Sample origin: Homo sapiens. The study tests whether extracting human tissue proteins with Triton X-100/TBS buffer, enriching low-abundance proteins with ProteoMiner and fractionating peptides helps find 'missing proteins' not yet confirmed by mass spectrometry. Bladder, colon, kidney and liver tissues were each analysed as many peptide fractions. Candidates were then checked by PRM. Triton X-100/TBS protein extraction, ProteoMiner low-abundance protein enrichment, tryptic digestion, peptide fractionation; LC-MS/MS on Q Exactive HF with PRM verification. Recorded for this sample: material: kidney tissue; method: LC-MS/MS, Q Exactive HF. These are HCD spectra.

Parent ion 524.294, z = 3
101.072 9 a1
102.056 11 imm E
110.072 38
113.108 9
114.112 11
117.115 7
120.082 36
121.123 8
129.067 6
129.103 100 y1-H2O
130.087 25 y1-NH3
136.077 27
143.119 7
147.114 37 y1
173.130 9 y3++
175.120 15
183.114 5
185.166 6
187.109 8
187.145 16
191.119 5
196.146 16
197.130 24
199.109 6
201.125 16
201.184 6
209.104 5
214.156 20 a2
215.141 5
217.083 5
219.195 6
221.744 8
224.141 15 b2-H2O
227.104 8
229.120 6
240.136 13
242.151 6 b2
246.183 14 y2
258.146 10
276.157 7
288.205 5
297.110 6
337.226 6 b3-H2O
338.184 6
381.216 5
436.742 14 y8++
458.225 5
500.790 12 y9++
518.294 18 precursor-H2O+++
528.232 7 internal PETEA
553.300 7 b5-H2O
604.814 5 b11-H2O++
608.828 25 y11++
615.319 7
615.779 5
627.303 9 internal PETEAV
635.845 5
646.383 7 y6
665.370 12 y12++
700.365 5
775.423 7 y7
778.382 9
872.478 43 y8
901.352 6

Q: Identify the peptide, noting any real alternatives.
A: QLISEKPETEAVVK [secure]

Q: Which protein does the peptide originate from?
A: Spectrin beta chain, non-erythrocytic 1 (SPTBN1, Q01082), residues 1339 to 1352.

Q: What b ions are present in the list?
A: b2.